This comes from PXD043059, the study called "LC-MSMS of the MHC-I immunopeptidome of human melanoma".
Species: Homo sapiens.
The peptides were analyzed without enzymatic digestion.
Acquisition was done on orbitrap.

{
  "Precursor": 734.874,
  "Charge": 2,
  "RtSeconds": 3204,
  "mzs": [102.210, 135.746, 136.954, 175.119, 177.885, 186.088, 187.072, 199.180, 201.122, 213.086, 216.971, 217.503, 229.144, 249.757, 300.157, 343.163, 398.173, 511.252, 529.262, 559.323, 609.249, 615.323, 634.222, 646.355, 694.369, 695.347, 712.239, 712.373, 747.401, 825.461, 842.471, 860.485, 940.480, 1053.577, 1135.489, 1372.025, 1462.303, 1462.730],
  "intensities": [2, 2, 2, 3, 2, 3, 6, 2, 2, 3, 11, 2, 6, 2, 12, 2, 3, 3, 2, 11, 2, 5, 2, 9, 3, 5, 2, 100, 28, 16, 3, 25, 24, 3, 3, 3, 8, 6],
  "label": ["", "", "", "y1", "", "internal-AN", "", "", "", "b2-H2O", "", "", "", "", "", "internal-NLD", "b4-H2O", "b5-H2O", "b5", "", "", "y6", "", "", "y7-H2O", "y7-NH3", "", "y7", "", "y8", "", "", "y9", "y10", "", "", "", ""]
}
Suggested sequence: ETANLDIPPANASR
Estimated confidence: strong
Modified residues: none
Elemental formula: C61H101N19O23
Calculated monoisotopic mass: 1467.7318 Da
Backbone bonds with an ion: 6 of 13
Source protein: RNA-binding protein 12 (RBM12, Q9NTZ6)
Residues: 91-104
Observed mass: 1467.733 Da